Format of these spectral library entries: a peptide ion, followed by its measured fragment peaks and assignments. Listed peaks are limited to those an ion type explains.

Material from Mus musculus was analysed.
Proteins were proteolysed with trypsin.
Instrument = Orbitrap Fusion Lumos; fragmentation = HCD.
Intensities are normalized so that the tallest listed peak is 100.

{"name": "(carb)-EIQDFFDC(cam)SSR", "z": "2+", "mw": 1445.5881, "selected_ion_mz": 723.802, "peaks": [[120.08, 12, "F immonium"], [145.06, 9, "a1"], [173.06, 51, "b1"], [242.15, 19, "int IQ"], [244.09, 11, "int QD"], [286.14, 13, "b2"], [349.18, 10, "y3"], [357.18, 26, "int IQD"], [509.21, 42, "y4"], [529.23, 10, "b4"], [572.23, 13, "y9-H2O++"], [624.24, 44, "y5"], [771.32, 51, "y6"], [918.37, 67, "y7"], [1033.40, 100, "y8"], [1144.45, 31, "y9-NH3"], [1161.46, 38, "y9"]]}
How sure: very likely

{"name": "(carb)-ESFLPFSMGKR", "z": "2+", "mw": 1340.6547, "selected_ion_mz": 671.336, "peaks": [[120.08, 20, "F immonium"], [158.09, 15, "y1-NH3"], [173.06, 10, "b1"], [175.12, 8, "y1"], [242.08, 15, "b2-H2O"], [260.08, 20, "b2"], [379.16, 7, "a3"], [389.15, 31, "b3-H2O"], [407.15, 23, "b3"], [411.72, 21, "y7++"], [725.37, 8, "y6"], [822.43, 100, "y7"], [1169.62, 11, "y10"]]}
How sure: very likely

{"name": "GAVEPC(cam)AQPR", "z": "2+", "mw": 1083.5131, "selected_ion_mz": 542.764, "peaks": [[129.07, 7, "b2"], [133.04, 5, "C(cam) immonium"], [175.12, 15, "y1"], [228.14, 23, "b3"], [272.17, 53, "y2"], [357.18, 7, "b4"], [364.68, 45, "y6++"], [471.27, 5, "y4"], [631.30, 6, "y5"], [728.35, 100, "y6"], [857.41, 17, "y7"]]}
How sure: near certain